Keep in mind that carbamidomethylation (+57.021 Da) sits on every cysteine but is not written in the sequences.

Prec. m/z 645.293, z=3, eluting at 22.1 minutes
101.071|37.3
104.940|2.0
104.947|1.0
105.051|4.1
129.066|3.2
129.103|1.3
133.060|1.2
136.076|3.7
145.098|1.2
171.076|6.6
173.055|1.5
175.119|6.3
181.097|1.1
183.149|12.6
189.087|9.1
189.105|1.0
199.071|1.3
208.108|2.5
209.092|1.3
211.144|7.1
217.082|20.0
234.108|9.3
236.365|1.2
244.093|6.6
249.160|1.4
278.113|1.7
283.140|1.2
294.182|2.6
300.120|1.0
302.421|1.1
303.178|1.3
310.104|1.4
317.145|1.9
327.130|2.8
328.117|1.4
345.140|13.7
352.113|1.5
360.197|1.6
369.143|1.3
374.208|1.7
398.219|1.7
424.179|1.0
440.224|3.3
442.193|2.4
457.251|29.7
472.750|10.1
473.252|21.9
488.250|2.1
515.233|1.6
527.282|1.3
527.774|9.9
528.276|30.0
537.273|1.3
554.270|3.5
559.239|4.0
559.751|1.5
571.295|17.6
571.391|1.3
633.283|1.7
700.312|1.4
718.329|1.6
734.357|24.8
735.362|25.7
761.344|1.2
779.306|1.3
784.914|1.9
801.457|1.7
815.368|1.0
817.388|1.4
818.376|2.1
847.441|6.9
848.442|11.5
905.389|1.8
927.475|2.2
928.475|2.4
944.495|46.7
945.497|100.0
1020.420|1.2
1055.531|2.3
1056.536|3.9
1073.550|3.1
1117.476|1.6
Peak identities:
175.119  y1
633.283  y5
317.145  y5++
761.344  y6
818.376  y7
905.389  y8
1020.420  y9
1117.476  y10
559.239  y10++
718.329  b6
817.388  b7
515.233  b9++
171.076  b3-NH3++
700.312  b6-H2O
101.071  Q immonium
Plausible peptides: {"KDNCVTVPN(deam)SGQEDVDR": "leaning, 65%"}

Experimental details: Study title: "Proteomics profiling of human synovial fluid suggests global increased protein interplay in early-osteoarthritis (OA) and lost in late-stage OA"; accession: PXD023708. The sample was taken from Homo sapiens. Sample conditions: material: synovial fluid; clinical group: knee osteoarthritis. Enzymatic digestion was performed using trypsin. The measurements used Q Exactive HF-X as the mass spectrometer and HCD for fragmentation.